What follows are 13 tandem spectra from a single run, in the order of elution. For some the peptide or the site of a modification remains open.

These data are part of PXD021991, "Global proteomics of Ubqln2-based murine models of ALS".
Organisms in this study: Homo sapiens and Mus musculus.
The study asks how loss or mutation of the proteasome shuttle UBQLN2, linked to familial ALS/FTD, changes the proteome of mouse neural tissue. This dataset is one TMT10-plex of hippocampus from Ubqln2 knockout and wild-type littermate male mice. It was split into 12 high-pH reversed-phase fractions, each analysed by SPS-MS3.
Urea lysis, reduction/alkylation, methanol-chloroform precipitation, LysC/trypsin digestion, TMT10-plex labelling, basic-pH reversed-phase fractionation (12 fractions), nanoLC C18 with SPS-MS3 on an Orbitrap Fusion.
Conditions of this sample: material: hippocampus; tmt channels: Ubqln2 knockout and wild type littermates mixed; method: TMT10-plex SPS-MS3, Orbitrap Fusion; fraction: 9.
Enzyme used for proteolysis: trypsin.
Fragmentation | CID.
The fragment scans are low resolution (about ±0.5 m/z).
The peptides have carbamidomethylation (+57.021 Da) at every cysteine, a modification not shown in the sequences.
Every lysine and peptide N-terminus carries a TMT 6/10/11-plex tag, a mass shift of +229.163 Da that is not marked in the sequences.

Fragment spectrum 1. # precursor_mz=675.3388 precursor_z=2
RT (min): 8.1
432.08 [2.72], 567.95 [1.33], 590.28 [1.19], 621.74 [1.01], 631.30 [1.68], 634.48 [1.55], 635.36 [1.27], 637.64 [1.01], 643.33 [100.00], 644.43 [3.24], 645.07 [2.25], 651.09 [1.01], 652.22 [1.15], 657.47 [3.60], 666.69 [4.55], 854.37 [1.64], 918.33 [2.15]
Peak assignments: 432.08 -> y3 | 918.33 -> b6
Match: NM[Oxidation]VQAEQER (confidence 0.90)
Theoretical neutral mass: 1348.6608 Da
Error: +1.7 ppm
Share of listed intensity explained: 4%
Observed mass: 1348.663 Da
Residues the ladder does not order: N1-E6, Q7-R9

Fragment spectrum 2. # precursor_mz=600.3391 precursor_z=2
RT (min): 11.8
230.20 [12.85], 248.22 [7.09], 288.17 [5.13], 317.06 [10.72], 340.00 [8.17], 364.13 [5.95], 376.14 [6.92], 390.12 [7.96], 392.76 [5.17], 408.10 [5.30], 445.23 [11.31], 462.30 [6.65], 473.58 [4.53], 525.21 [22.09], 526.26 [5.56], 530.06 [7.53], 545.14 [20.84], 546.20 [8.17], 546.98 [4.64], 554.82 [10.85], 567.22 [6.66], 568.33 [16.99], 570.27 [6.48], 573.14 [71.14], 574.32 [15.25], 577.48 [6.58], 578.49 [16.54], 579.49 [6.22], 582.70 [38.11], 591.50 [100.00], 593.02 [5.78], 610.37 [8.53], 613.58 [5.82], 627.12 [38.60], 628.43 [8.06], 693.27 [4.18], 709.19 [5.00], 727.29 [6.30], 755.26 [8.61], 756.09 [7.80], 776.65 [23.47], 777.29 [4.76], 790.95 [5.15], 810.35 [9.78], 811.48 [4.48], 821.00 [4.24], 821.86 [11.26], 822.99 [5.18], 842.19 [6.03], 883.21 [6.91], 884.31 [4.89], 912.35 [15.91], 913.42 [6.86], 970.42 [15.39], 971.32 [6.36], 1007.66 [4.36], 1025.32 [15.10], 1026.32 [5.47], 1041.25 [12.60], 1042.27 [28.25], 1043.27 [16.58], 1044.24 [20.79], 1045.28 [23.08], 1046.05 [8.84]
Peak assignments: 288.17 -> y2 | 317.06 -> b1 | 445.23 -> b2 | 530.06 -> y5 | 545.14 -> a3 | 573.14 -> b3 | 574.32 -> b3 isotope | 591.50 -> precursor-H2O(2+) | 627.12 -> y6 | 709.19 -> b5-H2O | 727.29 -> b5 | 755.26 -> y7 | 883.21 -> y8 | 912.35 -> b7 | 913.42 -> b7 isotope | 1025.32 -> b8 | 1026.32 -> b8 isotope
Match: SQQPGGQLR (confidence 0.99)
Theoretical neutral mass: 1198.6621 Da
Error: +1.3 ppm
Share of listed intensity explained: 42%
Observed mass: 1198.664 Da
Residues the ladder does not order: G6-Q7

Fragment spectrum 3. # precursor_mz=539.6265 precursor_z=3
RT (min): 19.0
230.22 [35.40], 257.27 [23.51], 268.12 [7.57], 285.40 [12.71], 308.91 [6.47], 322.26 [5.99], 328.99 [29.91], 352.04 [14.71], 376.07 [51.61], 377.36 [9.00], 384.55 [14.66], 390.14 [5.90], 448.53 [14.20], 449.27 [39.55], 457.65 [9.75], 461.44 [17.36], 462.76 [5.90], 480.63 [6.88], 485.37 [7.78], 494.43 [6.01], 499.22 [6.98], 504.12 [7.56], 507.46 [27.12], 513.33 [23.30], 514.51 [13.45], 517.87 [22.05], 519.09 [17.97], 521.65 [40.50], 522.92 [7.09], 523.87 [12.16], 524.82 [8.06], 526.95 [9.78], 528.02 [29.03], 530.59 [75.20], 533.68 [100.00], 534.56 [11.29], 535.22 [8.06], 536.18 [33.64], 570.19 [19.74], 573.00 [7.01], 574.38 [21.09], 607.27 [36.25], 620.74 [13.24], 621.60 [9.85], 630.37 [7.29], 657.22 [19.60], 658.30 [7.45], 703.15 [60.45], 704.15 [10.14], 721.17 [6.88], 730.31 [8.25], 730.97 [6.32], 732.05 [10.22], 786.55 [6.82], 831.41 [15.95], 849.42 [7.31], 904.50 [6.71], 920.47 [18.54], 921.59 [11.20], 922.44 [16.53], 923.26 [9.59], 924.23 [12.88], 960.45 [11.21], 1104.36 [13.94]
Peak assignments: 352.04 -> b5(2+) | 376.07 -> y1 | 457.65 -> y6(2+) | 480.63 -> b7(2+) | 513.33 -> y2 | 533.68 -> precursor-H2O(3+) | 570.19 -> y3 | 574.38 -> b4 | 657.22 -> y4 | 658.30 -> y4 isotope | 703.15 -> b5 | 704.15 -> b5 isotope | 786.55 -> y5 | 831.41 -> b6 | 960.45 -> b7 | 1104.36 -> b9
Match: SGSIEQESGHK (confidence 0.99)
Theoretical neutral mass: 1615.8571 Da
Error: +0.3 ppm
Share of listed intensity explained: 34%
Observed mass: 1615.858 Da
Residues the ladder does not order: S1-I4

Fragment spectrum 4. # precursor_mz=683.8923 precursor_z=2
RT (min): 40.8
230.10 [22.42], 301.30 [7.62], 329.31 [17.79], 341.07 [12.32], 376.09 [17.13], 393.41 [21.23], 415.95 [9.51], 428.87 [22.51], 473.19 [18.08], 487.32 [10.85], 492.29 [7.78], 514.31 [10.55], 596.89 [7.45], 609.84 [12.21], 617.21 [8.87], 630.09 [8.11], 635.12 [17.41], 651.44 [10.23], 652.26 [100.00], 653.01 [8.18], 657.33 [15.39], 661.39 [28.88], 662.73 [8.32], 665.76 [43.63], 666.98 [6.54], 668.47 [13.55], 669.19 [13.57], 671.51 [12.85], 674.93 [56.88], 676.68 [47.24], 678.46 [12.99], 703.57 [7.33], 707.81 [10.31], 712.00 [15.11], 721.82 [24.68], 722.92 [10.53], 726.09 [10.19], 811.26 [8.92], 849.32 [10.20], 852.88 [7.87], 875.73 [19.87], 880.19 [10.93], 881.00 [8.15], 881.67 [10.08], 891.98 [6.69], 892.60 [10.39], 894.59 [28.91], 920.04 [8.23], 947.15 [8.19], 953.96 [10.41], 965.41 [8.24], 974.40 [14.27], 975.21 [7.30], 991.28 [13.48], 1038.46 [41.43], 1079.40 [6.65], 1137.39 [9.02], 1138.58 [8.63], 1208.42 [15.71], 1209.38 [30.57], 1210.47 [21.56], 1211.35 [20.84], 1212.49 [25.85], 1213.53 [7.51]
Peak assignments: 301.30 -> a1 | 329.31 -> b1 | 376.09 -> y1 | 415.95 -> b2 | 487.32 -> b3 | 617.21 -> y3-H2O or a5 | 635.12 -> y3 | 674.93 -> precursor-H2O(2+) | 880.19 -> y6 | 991.28 -> b8 | 1038.46 -> y8
Match: VSAGTSCVK (confidence 0.90)
Theoretical neutral mass: 1365.7692 Da
Error: +0.6 ppm
Share of listed intensity explained: 20%
Observed mass: 1365.770 Da
Residues the ladder does not order: G4-S6, C7-V8

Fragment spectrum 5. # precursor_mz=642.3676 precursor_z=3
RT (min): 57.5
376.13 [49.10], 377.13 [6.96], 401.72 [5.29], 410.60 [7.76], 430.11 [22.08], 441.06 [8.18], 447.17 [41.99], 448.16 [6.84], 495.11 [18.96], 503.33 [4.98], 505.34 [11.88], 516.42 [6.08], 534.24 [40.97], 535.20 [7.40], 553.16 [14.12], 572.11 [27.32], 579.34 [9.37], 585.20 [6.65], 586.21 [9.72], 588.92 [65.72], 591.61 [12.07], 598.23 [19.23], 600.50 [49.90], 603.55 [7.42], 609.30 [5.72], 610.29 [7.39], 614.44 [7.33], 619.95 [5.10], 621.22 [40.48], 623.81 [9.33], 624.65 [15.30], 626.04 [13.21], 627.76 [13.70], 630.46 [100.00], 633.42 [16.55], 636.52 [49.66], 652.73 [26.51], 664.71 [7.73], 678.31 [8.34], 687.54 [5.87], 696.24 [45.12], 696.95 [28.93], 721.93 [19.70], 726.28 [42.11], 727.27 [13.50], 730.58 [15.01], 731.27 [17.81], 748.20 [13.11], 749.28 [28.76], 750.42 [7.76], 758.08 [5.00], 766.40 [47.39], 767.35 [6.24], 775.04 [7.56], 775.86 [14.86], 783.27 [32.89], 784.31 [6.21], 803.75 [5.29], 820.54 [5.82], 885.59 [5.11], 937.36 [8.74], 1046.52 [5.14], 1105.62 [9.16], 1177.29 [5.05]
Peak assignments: 376.13 -> y1 | 377.13 -> y1 isotope | 410.60 -> y6(2+) | 430.11 -> b2 | 441.06 -> b7(2+) | 447.17 -> y2 | 448.16 -> y2 isotope | 534.24 -> y3 | 535.20 -> y3 isotope | 553.16 -> b9(2+) | 572.11 -> y9(2+) | 588.92 -> b10(2+) | 598.23 -> b4 | 600.50 -> y10(2+) | 621.22 -> y4 | 636.52 -> precursor-H2O(3+) | 652.73 -> b11(2+) | 664.71 -> y11(2+) | 696.24 -> b12(2+) | 726.28 -> b5 | 727.27 -> b5 isotope | 748.20 -> y13(2+) | 749.28 -> y5 | 750.42 -> y5 isotope | 766.40 -> b14-H2O(2+) | 775.86 -> b14(2+) | 783.27 -> b6 | 784.31 -> b6 isotope | 1105.62 -> b9
Match: LSPAQGPPQAQSSAK (confidence 0.99)
Theoretical neutral mass: 1924.0784 Da
Error: +1.3 ppm
Share of listed intensity explained: 63%
Observed mass: 1924.081 Da
Residues the ladder does not order: L1-S2, P3-A4, P8-Q9

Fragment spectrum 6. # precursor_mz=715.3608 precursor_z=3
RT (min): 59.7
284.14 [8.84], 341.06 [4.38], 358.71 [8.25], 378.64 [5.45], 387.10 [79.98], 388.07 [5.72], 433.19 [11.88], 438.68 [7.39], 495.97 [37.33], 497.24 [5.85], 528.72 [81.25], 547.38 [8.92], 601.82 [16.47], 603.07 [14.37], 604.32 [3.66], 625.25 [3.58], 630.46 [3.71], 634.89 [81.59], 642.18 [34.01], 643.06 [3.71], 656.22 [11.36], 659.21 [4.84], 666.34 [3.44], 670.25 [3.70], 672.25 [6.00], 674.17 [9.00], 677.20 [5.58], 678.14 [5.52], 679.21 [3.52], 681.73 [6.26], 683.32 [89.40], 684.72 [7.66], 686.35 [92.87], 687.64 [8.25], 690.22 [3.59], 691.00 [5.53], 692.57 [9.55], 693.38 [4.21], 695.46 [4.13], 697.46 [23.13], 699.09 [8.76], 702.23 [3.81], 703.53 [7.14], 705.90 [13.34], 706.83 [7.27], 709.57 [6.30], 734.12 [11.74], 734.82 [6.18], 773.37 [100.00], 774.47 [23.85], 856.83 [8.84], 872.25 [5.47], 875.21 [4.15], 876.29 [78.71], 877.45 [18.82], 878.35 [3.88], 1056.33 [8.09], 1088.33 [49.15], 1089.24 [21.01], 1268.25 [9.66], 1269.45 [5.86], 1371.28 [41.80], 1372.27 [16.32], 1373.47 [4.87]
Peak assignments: 358.71 -> b5(2+) | 387.10 -> y5(2+) | 433.19 -> y2 | 528.72 -> y8(2+) | 547.38 -> y3 | 634.89 -> y10(2+) | 659.21 -> y4-NH3 | 677.20 -> b11-H2O(2+) | 686.35 -> b11(2+) | 699.09 -> b5-NH3 | 705.90 -> y11-H2O(2+) | 734.82 -> b12(2+) | 773.37 -> y5 | 774.47 -> y5 isotope | 856.83 -> b14(2+) | 876.29 -> b6 | 877.45 -> b6 isotope | 1056.33 -> y8 | 1088.33 -> b8 | 1089.24 -> b8 isotope | 1268.25 -> y10 | 1371.28 -> b11 | 1372.27 -> b11 isotope
Match: TASNLCPDPGEPENGK (confidence 0.90)
Theoretical neutral mass: 2143.0621 Da
Error: -0.7 ppm
Share of listed intensity explained: 65%
Observed mass: 2143.061 Da
Residues the ladder does not order: T1-L5, P7-D8, P9-E11, G15-K16

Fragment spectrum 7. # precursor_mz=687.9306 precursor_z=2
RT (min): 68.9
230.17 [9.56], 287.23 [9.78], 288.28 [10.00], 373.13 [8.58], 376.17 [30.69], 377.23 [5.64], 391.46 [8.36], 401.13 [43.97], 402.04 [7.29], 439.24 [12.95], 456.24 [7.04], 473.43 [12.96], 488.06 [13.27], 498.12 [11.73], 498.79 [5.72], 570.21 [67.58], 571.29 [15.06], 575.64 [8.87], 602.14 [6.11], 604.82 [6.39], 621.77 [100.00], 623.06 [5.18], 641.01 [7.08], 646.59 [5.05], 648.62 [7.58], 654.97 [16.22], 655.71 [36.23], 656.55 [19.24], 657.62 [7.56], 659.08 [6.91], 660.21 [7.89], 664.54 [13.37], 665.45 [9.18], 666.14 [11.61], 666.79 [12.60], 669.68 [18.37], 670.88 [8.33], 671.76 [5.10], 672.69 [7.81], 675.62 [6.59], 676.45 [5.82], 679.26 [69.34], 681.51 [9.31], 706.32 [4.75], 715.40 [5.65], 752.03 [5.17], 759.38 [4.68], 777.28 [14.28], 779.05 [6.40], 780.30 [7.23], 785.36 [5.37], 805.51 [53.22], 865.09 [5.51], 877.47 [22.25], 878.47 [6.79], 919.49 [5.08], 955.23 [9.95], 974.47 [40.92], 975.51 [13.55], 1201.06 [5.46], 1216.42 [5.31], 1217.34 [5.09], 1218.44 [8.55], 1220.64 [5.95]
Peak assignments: 287.23 -> b1 | 373.13 -> a2 | 376.17 -> y1 | 377.23 -> y1 isotope | 401.13 -> b2 | 402.04 -> b2 isotope | 439.24 -> y6(2+) | 456.24 -> y2-NH3 | 473.43 -> y2 | 488.06 -> y7(2+) | 498.12 -> b3 | 570.21 -> y3 | 571.29 -> y3 isotope | 679.26 -> precursor-H2O(2+) | 780.30 -> y5 | 805.51 -> b6 | 877.47 -> y6 | 878.47 -> y6 isotope | 974.47 -> y7 | 975.51 -> y7 isotope
Match: GNPPPIPPK (confidence 0.99)
Theoretical neutral mass: 1373.8437 Da
Error: +2.2 ppm
Share of listed intensity explained: 49%
Observed mass: 1373.847 Da
Residues the ladder does not order: P5-I6

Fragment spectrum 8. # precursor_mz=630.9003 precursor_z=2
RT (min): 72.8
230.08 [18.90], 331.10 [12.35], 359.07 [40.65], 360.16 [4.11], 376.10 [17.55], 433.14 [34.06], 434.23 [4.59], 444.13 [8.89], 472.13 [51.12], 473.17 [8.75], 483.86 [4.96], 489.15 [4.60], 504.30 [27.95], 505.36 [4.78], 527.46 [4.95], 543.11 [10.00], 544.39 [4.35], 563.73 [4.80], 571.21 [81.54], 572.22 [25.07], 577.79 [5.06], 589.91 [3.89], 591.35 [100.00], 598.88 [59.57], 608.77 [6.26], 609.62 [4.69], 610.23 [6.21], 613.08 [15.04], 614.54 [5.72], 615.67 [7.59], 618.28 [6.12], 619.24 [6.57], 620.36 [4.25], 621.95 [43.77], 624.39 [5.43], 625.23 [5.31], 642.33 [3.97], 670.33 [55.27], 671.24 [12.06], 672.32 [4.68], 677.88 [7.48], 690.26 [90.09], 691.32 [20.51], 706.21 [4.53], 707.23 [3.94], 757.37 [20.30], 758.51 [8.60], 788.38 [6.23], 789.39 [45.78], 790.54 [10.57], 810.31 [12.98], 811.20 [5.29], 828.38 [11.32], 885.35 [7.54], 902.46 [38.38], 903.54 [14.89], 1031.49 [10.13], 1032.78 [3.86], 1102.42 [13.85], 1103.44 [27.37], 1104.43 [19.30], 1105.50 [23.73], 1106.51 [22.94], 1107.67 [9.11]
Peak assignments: 331.10 -> a1 | 359.07 -> b1 | 360.16 -> b1 isotope | 376.10 -> y1 | 433.14 -> y2 | 434.23 -> y2 isotope | 444.13 -> a2 | 472.13 -> b2 | 473.17 -> b2 isotope | 504.30 -> y3 | 505.36 -> y3 isotope | 543.11 -> a3 | 571.21 -> b3 | 572.22 -> b3 isotope | 591.35 -> y4 | 621.95 -> precursor-H2O(2+) | 642.33 -> a4 | 670.33 -> b4 | 671.24 -> b4 isotope | 690.26 -> y5 | 691.32 -> y5 isotope | 757.37 -> b5 | 758.51 -> b5 isotope | 789.39 -> y6 | 790.54 -> y6 isotope | 810.31 -> b6-H2O | 811.20 -> b6-H2O isotope | 828.38 -> b6 | 902.46 -> y7 | 903.54 -> y7 isotope
Match: ELVVSAGK (confidence 0.99)
Theoretical neutral mass: 1259.7855 Da
Error: +0.4 ppm
Share of listed intensity explained: 70%
Observed mass: 1259.786 Da
Residues the ladder does not order: none

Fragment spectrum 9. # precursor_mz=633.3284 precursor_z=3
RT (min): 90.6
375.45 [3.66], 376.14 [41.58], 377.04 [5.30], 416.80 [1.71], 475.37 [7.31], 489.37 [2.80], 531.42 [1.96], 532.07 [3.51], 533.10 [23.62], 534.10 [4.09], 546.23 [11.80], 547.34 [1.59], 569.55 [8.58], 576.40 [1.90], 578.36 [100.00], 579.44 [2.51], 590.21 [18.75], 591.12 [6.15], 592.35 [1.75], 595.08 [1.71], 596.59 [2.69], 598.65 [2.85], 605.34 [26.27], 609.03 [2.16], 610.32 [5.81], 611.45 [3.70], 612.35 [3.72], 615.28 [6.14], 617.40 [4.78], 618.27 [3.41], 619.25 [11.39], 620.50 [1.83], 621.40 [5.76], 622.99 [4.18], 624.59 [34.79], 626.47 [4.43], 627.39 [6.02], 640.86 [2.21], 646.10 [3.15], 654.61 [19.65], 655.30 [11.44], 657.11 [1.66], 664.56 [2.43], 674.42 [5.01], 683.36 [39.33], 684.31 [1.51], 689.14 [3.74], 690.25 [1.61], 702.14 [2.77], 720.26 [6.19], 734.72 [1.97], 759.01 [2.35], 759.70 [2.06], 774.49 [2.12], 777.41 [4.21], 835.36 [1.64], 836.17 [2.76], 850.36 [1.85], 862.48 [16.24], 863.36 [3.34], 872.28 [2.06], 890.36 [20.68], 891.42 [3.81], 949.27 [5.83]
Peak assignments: 532.07 -> b4 | 533.10 -> y4 | 534.10 -> y4 isotope | 590.21 -> y5 | 591.12 -> y5 isotope | 605.34 -> b11(2+) | 619.25 -> b5 | 654.61 -> b12(2+) | 683.36 -> b13(2+) | 689.14 -> y6 | 690.25 -> y6 isotope | 836.17 -> y7 | 862.48 -> b16(2+)
Match: GTGSSSSGVLM[Oxidation]VGPNFR (confidence 0.90)
Theoretical neutral mass: 1896.9567 Da
Error: +3.5 ppm
Share of listed intensity explained: 32%
Observed mass: 1896.963 Da
Residues the ladder does not order: G1-S4, S6-L10, P14-F16

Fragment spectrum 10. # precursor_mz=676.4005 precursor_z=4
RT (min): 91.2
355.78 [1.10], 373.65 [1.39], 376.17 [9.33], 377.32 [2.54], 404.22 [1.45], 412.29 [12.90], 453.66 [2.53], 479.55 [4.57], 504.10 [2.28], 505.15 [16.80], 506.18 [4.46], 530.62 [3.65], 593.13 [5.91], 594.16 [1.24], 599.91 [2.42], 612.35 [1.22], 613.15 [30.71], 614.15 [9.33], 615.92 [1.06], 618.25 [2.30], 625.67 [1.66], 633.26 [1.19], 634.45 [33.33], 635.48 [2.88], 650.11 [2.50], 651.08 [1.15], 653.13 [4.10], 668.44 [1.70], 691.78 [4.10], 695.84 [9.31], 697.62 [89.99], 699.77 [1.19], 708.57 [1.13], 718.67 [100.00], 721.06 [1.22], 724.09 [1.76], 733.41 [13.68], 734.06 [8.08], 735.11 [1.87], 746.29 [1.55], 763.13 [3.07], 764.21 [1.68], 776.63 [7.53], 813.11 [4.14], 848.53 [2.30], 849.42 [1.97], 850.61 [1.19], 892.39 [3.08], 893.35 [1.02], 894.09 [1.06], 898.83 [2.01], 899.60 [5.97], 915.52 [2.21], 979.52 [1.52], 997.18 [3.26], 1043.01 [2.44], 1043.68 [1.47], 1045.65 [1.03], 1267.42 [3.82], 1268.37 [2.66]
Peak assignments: 376.17 -> y1 | 377.32 -> y1 isotope | 505.15 -> y2 | 506.18 -> y2 isotope | 613.15 -> b4 | 614.15 -> b4 isotope | 618.25 -> y3 | 634.45 -> y10(2+) | 697.62 -> y16(3+) | 718.67 -> b10(2+) | 734.06 -> y17-H2O(3+) | 813.11 -> y11(2+) | 848.53 -> y12(2+) | 898.83 -> y13(2+) | 997.18 -> y15(2+) | 1043.01 -> b17(2+) | 1267.42 -> y10 | 1268.37 -> y10 isotope
Match: SPAQPPVTAKPPAQQAGLEK (confidence 0.99)
Theoretical neutral mass: 2701.5735 Da
Error: -0.2 ppm
Share of listed intensity explained: 72%
Observed mass: 2701.573 Da
Residues the ladder does not order: S1-Q4, P6-V7, P11-G17

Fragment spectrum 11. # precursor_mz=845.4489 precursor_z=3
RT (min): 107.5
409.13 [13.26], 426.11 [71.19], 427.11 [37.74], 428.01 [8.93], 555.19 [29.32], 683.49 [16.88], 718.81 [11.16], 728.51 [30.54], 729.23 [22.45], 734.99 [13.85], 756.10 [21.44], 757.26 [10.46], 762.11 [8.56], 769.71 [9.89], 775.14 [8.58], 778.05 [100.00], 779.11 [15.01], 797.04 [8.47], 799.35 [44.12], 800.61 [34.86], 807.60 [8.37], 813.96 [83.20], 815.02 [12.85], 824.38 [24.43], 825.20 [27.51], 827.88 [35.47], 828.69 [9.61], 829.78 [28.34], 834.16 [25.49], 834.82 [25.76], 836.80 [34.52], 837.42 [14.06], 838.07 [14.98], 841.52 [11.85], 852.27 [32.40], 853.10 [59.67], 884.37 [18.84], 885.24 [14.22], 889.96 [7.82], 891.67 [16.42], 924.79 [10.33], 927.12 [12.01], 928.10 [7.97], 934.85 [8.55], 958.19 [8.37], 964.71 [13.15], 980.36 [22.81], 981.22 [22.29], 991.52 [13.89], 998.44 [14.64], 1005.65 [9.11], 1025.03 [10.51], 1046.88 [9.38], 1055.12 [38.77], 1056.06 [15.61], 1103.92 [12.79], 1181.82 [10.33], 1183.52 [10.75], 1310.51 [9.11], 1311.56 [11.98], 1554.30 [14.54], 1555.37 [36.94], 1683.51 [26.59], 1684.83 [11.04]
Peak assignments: 409.13 -> y4-NH3 | 426.11 -> y4 | 728.51 -> b11(2+) | 778.05 -> b12(2+) | 799.35 -> b5 | 852.27 -> y9 | 924.79 -> y18(2+) or b15-H2O(2+) | 980.36 -> y10 | 1055.12 -> b18(2+) | 1103.92 -> b19(2+)
Match: SLQQLPSQACLVQPSGGQPPGR (confidence 0.60)
Observed mass: 2533.325 Da

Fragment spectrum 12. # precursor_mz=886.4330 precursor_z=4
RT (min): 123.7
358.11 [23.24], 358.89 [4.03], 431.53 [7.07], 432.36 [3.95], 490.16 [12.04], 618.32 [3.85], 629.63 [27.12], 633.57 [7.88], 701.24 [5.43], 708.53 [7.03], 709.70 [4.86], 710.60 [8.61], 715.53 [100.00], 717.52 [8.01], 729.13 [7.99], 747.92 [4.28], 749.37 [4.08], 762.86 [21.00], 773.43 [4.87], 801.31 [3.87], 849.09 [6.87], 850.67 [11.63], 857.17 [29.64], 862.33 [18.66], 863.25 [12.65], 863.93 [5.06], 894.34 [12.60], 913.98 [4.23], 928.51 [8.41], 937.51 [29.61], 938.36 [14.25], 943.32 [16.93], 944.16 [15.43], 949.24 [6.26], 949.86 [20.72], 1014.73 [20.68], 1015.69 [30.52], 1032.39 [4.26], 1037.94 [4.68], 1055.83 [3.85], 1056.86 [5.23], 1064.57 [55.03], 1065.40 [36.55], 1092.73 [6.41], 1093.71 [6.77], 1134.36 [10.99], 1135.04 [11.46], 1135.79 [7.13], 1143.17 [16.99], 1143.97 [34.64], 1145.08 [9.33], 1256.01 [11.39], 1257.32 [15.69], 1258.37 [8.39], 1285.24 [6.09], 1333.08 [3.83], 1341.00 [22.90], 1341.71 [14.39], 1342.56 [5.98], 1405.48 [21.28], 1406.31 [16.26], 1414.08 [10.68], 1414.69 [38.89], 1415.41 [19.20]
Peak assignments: 358.11 -> y5(2+) or y1-H2O | 431.53 -> y6(2+) | 490.16 -> y3 | 618.32 -> y4 | 715.53 -> y5 | 849.09 -> b13(2+) | 862.33 -> y6 | 863.25 -> y6 isotope | 913.98 -> b14(2+) | 949.86 -> b15(2+) | 1014.73 -> b16(2+) | 1032.39 -> y8 | 1064.57 -> b17(2+) | 1092.73 -> b18(2+) | 1134.36 -> b19-H2O(2+) | 1143.97 -> b19(2+) | 1256.01 -> b21(2+) | 1257.32 -> y10 | 1258.37 -> y10 isotope | 1341.00 -> b23(2+) | 1405.48 -> b24-H2O(2+) | 1414.69 -> b24(2+) | 1415.41 -> y12
Match: GELEHSQQEEDGEEAMVGTPQGLFPQGGK (confidence 0.90)
Theoretical neutral mass: 3541.7037 Da
Error: -0.2 ppm
Share of listed intensity explained: 51%
Observed mass: 3541.703 Da
Residues the ladder does not order: G1-E13, P20-Q21, G22-L23, G27-K29

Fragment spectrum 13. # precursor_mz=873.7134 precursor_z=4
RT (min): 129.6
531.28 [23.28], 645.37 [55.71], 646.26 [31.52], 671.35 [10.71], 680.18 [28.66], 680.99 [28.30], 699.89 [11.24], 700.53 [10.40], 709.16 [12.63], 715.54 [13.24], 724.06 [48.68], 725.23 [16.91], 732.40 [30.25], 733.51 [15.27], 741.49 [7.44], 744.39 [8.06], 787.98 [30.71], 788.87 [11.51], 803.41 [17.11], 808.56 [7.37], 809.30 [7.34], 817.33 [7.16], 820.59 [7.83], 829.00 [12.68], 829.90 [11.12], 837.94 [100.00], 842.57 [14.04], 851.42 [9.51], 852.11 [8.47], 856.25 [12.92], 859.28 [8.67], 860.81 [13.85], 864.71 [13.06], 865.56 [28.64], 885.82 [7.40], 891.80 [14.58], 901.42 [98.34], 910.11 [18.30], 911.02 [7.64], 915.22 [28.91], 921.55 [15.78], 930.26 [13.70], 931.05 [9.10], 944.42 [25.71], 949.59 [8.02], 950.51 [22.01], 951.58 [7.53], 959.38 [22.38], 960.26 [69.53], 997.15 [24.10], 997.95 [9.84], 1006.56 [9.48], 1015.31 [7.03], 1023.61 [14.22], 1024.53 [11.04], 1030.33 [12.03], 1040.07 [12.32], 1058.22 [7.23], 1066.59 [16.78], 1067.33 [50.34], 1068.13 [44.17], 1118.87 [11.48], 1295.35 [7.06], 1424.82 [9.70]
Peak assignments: 531.28 -> b3 | 645.37 -> y4 | 724.06 -> y13(2+) | 732.40 -> y5 | 733.51 -> y5 isotope | 741.49 -> b5 | 787.98 -> y14(2+) | 803.41 -> y6 | 837.94 -> y15(2+) | 910.11 -> b15(2+) | 950.51 -> b16-H2O(2+) | 959.38 -> b16(2+) | 1023.61 -> b17(2+) | 1058.22 -> b18-H2O(2+) | 1066.59 -> b8-H2O | 1067.33 -> b18(2+)
Match: LSTPLQTNCTASESVVQSPSVATTASPATK (confidence 0.90)
Theoretical neutral mass: 3490.8231 Da
Error: +0.4 ppm
Share of listed intensity explained: 37%
Observed mass: 3490.824 Da
Residues the ladder does not order: L1-T3, P4-L5, Q6-V15, P19-T24, P27-K30